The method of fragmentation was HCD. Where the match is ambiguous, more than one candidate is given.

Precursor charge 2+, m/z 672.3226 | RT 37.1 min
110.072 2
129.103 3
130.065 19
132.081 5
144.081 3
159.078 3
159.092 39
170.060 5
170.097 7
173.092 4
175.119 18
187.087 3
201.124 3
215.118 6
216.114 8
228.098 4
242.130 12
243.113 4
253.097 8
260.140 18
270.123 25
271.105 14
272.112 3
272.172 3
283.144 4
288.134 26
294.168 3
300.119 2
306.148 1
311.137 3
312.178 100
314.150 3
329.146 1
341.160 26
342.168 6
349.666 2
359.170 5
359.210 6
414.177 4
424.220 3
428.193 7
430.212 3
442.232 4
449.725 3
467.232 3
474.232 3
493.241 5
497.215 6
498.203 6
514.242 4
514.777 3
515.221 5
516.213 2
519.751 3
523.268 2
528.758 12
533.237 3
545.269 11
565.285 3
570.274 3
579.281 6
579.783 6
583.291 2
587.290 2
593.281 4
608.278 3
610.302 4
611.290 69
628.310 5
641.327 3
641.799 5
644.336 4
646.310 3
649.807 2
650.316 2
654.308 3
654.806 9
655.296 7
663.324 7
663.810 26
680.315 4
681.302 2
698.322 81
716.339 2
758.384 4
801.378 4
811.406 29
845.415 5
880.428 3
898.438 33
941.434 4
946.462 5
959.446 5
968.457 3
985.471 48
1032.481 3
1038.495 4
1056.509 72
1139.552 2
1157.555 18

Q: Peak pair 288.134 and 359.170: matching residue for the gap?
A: They sit 71.036 apart, and that matches alanine (A) (residue mass 71.037).

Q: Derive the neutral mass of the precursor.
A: The calculation (m/z − 1.00728) × 2 returns 1342.631 Da.

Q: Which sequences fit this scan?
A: {"WTASSLSPSDHR": "secure, 99%"}

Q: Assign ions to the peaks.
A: 175.119 is y1, 312.178 is y2, 514.242 is y4, 611.290 is y5, 698.322 is y6, 349.666 is y6^2, 811.406 is y7, 898.438 is y8, 449.725 is y8^2, 985.471 is y9, 493.241 is y9^2, 1056.509 is y10, 528.758 is y10^2, 1157.555 is y11, 579.281 is y11^2, 288.134 is b2, 359.170 is b3, 533.237 is b5, 294.168 is y2-H2O, 497.215 is y4-NH3, 593.281 is y5-H2O, 680.315 is y6-H2O, 681.302 is y6-NH3, 880.428 is y8-H2O, 1038.495 is y10-H2O, 519.751 is y10-H2O^2, 1139.552 is y11-H2O, 570.274 is y11-H2O^2, 270.123 is b2-H2O, 341.160 is b3-H2O, 428.193 is b4-H2O, 515.221 is b5-H2O, 628.310 is b6-H2O, 260.140 is a2, 663.810 is precursor-NH3^2, 159.078 is internal AS, 173.092 is internal TA, 201.124 is internal SL, 300.119 is internal PSD, 110.072 is imm. H, 159.092 is imm. W, 579.783 is y11^2 isotope

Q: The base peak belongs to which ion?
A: Identity of m/z 312.178: y2 - the last 2 residues (HR), charge 1+.

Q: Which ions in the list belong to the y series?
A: y1, y2, y4, y5, y6, y7, y8, y9, y10 and y11.